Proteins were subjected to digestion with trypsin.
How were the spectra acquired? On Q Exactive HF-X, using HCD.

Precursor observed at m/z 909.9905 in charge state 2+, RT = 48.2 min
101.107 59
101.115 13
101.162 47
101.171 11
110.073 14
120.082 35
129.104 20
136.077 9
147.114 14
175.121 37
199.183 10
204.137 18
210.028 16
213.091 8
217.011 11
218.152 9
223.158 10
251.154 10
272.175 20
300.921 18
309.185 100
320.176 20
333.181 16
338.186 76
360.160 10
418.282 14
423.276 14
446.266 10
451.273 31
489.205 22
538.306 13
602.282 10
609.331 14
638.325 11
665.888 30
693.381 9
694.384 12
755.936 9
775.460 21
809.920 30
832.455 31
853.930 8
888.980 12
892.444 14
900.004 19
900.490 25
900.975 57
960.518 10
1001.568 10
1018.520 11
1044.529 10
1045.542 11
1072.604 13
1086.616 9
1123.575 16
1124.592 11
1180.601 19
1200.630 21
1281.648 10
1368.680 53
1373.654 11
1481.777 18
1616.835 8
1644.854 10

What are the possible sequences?
[+26.0157]-EGFELQASRPQVIYR, probability 90%

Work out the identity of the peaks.
175.12 → y1
338.19 → y2
451.27 → y3
775.46 → y6
665.89 → y11 2+
832.46 → y14 2+
213.09 → b2
360.16 → b3
489.21 → b4
602.28 → b5
1044.53 → b9
1368.68 → b12
1481.78 → b13
1644.85 → b14
320.18 → y2-H2O
1001.57 → y8-NH3
1072.60 → y9-NH3
1123.58 → b10-H2O
900.98 → p-H2O 2+
120.08 → immonium F
136.08 → immonium Y

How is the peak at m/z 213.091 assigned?
m/z 213.091 is assigned as b2, that is, the first 2 residues (EG), charge 1+.

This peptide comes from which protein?
Large ribosomal subunit assembly factor BipA (typA, A0AB35FWT7, Leuconostoc gelidum), residues 380 to 394 (other genes whose proteins hold it: 1).

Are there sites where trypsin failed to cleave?
No missed sites.